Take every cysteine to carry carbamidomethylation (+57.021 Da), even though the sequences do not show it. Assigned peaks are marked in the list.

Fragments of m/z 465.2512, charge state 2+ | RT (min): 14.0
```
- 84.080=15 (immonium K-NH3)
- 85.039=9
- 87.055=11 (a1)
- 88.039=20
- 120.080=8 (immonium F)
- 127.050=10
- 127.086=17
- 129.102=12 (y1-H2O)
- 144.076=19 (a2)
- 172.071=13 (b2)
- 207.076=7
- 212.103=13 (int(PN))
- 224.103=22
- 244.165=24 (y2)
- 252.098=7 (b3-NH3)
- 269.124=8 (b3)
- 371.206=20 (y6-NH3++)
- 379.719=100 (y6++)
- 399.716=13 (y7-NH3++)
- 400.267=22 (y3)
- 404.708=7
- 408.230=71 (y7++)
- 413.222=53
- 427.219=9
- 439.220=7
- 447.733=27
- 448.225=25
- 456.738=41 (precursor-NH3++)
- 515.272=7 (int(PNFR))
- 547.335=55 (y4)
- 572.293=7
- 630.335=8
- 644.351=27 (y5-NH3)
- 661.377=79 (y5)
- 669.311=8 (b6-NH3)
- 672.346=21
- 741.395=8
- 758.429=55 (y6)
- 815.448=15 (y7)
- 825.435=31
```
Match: NGPNFRPK [very high, 99%]
Modifications: none; Elemental formula: C41H64N14O11; Calculated monoisotopic mass: 928.4879 Da; Error: -0.1 ppm; Share of listed intensity explained: 69%; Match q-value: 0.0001; Protein: GST N-terminal domain-containing protein (KIW84_062223, A0A9D4W6H8); Position in protein: 170-177; Observed mass: 928.488 Da; Residues whose order the peaks leave open: P7-K8

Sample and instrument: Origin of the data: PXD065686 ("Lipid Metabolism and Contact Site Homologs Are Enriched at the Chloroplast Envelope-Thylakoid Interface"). Species: Lathyrus oleraceus. Conditions of this sample: material: chloroplast membrane fraction; extract: sucrose gradient membrane fraction, in-gel tryptic digest. Digestion enzyme: trypsin. The instrument in this experiment was Orbitrap Eclipse.